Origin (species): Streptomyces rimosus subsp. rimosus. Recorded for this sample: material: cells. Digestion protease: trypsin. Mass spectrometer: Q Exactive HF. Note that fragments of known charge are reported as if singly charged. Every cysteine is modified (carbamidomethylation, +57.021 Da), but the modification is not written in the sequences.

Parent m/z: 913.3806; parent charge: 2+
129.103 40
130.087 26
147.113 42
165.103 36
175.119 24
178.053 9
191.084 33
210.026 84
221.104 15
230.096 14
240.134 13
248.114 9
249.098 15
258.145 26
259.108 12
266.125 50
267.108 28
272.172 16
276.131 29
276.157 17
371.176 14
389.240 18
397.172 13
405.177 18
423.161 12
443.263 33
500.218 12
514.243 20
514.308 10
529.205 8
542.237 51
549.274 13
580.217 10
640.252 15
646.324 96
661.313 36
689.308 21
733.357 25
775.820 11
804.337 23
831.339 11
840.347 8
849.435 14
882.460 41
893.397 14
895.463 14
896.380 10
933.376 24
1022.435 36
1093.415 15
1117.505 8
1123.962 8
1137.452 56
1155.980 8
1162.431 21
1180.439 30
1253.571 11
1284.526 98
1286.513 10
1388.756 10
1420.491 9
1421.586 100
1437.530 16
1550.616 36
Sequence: FQEHFDECSPCLEK, 0.99
Modified residues: only the fixed ones
Elemental formula: C78H112N20O27S2
Theoretical neutral mass: 1824.7447 Da
Matched intensity: 66%
Bonds covered: 12 of 13
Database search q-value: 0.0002
Observed mass: 1824.747 Da
Residues the ladder does not order: F1-Q2
Identified fragments: y1 147.113, y2 276.157, y3 389.240, y4 549.274, y5 646.324, y6 733.357, y7 893.397, y8 1022.435, y9 1137.452, y10 1284.526, y11 1421.586, b2 276.131, b3 405.177, b4 542.237, b5 689.308, b6 804.337, b7 933.376, b8 1093.415, b9 1180.439, b11 1437.530, b12 1550.616, b12^2 775.820, y1-H2O 129.103, y1-NH3 130.087, y2-H2O 258.145, y13-NH3^2 831.339, b2-NH3 259.108, b9-H2O 1162.431, b11-NH3 1420.491, a4 514.243, a5 661.313, internal-EH-H2O 249.098, internal-EH 267.108, internal-PCL 371.176, internal-PCLE 500.218, internal-EHFD 529.205